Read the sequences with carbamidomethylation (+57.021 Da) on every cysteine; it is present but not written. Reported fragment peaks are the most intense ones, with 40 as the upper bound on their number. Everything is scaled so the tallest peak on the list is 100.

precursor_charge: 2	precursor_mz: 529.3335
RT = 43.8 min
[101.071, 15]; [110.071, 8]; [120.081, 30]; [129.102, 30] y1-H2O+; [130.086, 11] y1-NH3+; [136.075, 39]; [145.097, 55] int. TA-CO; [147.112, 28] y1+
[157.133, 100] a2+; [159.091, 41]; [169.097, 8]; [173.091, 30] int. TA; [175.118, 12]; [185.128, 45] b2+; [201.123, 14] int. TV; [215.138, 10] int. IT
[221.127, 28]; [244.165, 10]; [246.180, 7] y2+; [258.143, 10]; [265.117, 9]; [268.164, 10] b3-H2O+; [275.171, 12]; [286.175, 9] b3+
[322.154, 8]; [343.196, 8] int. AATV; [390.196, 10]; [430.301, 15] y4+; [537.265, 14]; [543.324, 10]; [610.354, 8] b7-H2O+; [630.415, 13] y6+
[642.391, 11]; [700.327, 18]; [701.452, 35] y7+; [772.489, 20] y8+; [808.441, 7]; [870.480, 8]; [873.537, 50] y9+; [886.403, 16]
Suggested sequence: AITAATVALVK (almost certain, 99%)
PTMs: none | Calculated mass: 1056.6543 Da | Precursor mass error: -1.7 ppm | Explained intensity: 61% | Backbone bonds with an ion: 7 of 10 | Protein: Talin-2-like (LOC116304195, A0A6P8IU60) | Location: 2378-2388 | Observed mass: 1056.652 Da | Residues whose order the peaks leave open: A1-I2, T6-V7, A8-L9

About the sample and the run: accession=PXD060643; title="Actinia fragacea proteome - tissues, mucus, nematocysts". Material from Actinia fragacea was analysed. Conditions of this sample: material: nematocysts; extract: SDT buffer protein extract, trypsin digest. The peptides result from digestion with trypsin. The experiment used Q Exactive HF as its mass spectrometer.